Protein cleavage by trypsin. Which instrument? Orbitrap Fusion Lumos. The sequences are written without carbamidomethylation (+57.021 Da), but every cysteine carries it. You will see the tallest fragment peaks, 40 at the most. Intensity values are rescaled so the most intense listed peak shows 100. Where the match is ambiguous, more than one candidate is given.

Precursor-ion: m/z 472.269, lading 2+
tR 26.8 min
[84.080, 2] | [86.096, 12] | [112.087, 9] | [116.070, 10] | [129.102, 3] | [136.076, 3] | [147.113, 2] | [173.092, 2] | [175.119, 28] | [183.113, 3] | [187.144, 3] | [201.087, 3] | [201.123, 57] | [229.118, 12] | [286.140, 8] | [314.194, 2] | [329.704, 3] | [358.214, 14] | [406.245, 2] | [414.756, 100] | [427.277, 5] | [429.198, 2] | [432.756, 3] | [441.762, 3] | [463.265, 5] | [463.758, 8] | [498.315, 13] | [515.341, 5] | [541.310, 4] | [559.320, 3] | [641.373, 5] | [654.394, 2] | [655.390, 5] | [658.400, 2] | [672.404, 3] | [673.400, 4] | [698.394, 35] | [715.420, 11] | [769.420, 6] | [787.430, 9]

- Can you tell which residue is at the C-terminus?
  R, arginine.

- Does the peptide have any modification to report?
  Yes. Modification(s): methylation on E4.

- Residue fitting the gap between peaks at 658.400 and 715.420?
  That is a gap of 57.020, so it matches glycine (G) (residue mass 57.021).

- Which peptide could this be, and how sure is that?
  1. DLGE(me)ALRR	0.90

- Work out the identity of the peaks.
  175.119 = y1; 515.341 = y4; 658.400 = y5; 329.704 = y5++; 715.420 = y6; 358.214 = y6++; 414.756 = y7++; 229.118 = b2; 286.140 = b3; 429.198 = b4; 769.420 = b7; 314.194 = y2-NH3; 427.277 = y3-NH3; 498.315 = y4-NH3; 641.373 = y5-NH3; 698.394 = y6-NH3; 406.245 = y7-NH3++; 201.123 = a2; 463.265 = precursor-H2O++; 463.758 = precursor-NH3++; 173.092 = int. GE(me)-CO; 201.087 = int. GE(me); 86.096 = immonium L/I; 112.087 = immonium R-NH3

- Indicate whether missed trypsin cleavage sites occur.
  After R7; 1 in total.